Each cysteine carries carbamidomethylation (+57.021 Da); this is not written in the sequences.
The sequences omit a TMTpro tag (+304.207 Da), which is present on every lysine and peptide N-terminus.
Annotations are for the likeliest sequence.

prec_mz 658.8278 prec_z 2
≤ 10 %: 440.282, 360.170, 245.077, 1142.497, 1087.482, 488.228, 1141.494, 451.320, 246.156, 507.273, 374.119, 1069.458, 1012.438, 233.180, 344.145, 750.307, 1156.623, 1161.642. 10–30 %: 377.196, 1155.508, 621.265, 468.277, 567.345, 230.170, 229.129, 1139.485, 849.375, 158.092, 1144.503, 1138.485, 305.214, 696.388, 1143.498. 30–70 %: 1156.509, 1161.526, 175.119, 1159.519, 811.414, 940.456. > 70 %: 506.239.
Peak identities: {"175.119": "y1", "246.156": "y2", "377.196": "y3", "506.239": "y4", "621.265": "y5", "750.307": "y6", "849.375": "y7", "468.277": "b1", "567.345": "b2", "696.388": "b3", "811.414": "b4", "940.456": "b5", "158.092": "y1-NH3", "229.129": "y2-NH3", "360.170": "y3-NH3", "488.228": "y4-H2O", "440.282": "a1", "245.077": "int(ED)", "344.145": "int(VED)", "374.119": "int(EDE)", "305.214": "cleaved tag"}
Rank 1: YVEDEMAR - secure
Modifications: only the fixed ones
Monoisotopic mass: 1315.6403 Da
Bonds covered: 7 of 7
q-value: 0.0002
Neutral mass: 1315.641 Da
Stretches of unproven order: none

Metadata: Sample from Homo sapiens. Experimental condition: material: Merkel cell carcinoma cells. enzyme=trypsin. Which instrument and fragmentation? Orbitrap Eclipse and HCD.